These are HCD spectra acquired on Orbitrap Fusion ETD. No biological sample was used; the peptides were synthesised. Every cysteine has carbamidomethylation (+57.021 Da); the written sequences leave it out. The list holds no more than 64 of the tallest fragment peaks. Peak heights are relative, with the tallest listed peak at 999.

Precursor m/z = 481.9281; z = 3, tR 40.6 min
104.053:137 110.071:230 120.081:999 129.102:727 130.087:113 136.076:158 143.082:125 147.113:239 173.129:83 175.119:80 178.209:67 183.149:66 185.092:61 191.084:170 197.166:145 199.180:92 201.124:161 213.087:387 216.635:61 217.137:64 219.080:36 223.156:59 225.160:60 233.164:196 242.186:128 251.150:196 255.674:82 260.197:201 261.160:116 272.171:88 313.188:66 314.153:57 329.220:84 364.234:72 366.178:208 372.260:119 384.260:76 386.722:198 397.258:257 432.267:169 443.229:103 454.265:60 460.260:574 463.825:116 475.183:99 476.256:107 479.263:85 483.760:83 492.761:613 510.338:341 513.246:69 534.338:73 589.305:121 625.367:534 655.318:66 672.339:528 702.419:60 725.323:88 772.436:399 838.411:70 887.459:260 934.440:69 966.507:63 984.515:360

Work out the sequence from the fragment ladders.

Precursor record: m/z 481.9281 | charge 3+ | neutral mass 1442.762 Da.

y ions: C-terminus first, starting mass water plus a proton (19.018):
y1 147.113: +128.095 = K
y2 260.197: +113.084 = L/I
y3 397.258: +137.061 = H
y4 510.338: +113.080 = L/I
y5 625.367: +115.029 = D
y6 772.436: +147.069 = F
y7 887.459: +115.023 = D
y8 984.515: +97.056 = P
Remaining mass between the last y ion and MH+: 459.25 = residues not identified by this step

For the b series, read from the N-terminus and start from a proton (1.007):
b2 242.186: +241.179 = perhaps K + L/I (order unknown)
b3 329.220: +87.034 = S
b4 460.260: +131.040 = M
b6 672.339: +212.079 = perhaps D + P (order unknown)
b8 934.440: +262.101 = perhaps D + F (order unknown)

Combined: <gap 241.179>SMPDFDLHLK. These steps give only the mass of each gap. Mass does not tell L from I, so L stands for either.

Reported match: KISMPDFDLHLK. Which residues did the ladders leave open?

241.179 Da is KI, whose residues add up to 241.179.
Total: 1442.759 Da calculated, 1442.762 Da from the precursor.

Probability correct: 0.99
Fragment matches:
104.053  Imm-M
110.071  Imm-H
120.081  Imm-F
129.102  y1-H2O+
130.087  y1-NH3+
147.113  y1+
173.129  int(IS-CO)
185.092  int(PD-CO)
191.084  int(SM-CO)
201.124  int(IS)
213.087  int(PD)
219.080  int(SM)
223.156  int(LH-CO)
225.160  b2-NH3+
242.186  b2+
251.150  int(LH)
255.674  y4++
260.197  y2+
313.188  y5++
329.220  b3+
364.234  int(LHL)
366.178  int(DLH)
386.722  y6++
397.258  y3+
432.267  a4+
443.229  b4-NH3+
460.260  b4+
475.183  int(PDFD)
476.256  precursor-NH3+++
479.263  int(DLHL)
483.760  y8-H2O++
492.761  y8++
510.338  y4+
513.246  int(FDLH)
625.367  y5+
655.318  b6-NH3+
672.339  b6+
725.323  int(PDFDLH)
772.436  y6+
887.459  y7+
934.440  b8+
966.507  y8-H2O+
984.515  y8+